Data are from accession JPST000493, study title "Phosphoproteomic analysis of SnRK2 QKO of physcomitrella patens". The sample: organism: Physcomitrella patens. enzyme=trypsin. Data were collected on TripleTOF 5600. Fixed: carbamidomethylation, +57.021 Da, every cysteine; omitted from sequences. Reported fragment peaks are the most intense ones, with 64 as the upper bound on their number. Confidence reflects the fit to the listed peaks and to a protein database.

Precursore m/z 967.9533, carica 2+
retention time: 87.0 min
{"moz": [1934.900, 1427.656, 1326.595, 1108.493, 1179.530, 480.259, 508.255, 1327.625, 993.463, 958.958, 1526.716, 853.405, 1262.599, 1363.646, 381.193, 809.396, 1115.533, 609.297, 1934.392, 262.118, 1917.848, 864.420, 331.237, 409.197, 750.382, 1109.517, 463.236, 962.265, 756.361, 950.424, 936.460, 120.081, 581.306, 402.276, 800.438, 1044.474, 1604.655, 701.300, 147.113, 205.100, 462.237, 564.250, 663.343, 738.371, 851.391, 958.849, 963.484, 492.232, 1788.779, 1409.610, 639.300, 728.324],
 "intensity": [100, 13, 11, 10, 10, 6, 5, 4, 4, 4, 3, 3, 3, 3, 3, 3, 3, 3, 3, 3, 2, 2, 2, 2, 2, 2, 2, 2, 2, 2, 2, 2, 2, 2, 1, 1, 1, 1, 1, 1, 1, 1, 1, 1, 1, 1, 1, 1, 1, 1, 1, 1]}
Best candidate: GFGFVTFADENSM[+15.9949]NAAIK
Reliability: 0.99
Elemental formula: C86H127N21O28S
Monoisotopic mass: 1933.8880 Da
Precursor mass error: +2.1 ppm
Intensity explained: 84%
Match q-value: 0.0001
Neutral mass: 1933.892 Da
Order not fixed by the main ion series: G1-F2, M13-N14, A16-I17
Matched peaks:
| m/z | ion |
|---|---|
| 120.081 | imm(F) |
| 147.113 | y(1) |
| 205.100 | b(2) |
| 262.118 | b(3) |
| 331.237 | y(3) |
| 402.276 | y(4) |
| 480.259 | a(5) |
| 508.255 | b(5) |
| 581.306 | a(6) |
| 609.297 | b(6) |
| 663.343 | y(6) |
| 738.371 | b(7)-H2O |
| 750.382 | y(7) |
| 756.361 | b(7) |
| 809.396 | b(8)-H2O |
| 864.420 | y(8) |
| 958.958 | precursor-H2O²⁺ |
| 993.463 | y(9) |
| 1108.493 | y(10) |
| 1115.533 | y(11)-CH4SO |
| 1179.530 | y(11) |
| 1262.599 | y(12)-CH4SO |
| 1326.595 | y(12) |
| 1363.646 | y(13)-CH4SO |
| 1409.610 | y(13)-H2O |
| 1427.656 | y(13) |
| 1526.716 | y(14) |
| 1604.655 | b(15) |
| 1788.779 | b(17) |
| 1934.900 | precursor |